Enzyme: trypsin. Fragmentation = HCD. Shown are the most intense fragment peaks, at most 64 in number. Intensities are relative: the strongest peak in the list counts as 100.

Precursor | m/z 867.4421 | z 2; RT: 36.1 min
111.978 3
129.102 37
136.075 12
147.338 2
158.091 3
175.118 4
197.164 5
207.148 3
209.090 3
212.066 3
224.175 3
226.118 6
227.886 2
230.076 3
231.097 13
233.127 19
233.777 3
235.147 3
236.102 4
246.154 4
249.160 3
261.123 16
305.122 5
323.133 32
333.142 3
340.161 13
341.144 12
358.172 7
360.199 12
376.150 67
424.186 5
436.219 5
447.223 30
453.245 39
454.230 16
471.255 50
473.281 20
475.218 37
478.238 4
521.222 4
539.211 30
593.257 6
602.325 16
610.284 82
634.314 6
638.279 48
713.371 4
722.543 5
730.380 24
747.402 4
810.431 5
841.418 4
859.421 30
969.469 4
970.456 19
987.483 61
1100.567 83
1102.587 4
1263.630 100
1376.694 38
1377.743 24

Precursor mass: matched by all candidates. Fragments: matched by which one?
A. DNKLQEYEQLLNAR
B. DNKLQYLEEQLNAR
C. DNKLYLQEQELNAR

DNKLYLQEQELNAR, listed as C. Totals of matched b and y ions: 9 for A, 11 for B and 15 for C.

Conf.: 99%
Annotated peaks:
- imm Y, 136.075
- y1-NH3, 158.091
- y1, 175.118
- b2-H2O, 212.066
- b2, 230.076
- y2, 246.154
- b3-H2O, 340.161
- b3-NH3, 341.144
- b3, 358.172
- y3, 360.199
- b4-H2O, 453.245
- b4-NH3, 454.230
- b4, 471.255
- y4, 473.281
- y5, 602.325
- b5, 634.314
- y6, 730.380
- b6, 747.402
- y7-H2O, 841.418
- y7, 859.421
- y8-H2O, 969.469
- y8-NH3, 970.456
- y8, 987.483
- y9, 1100.567
- y10, 1263.630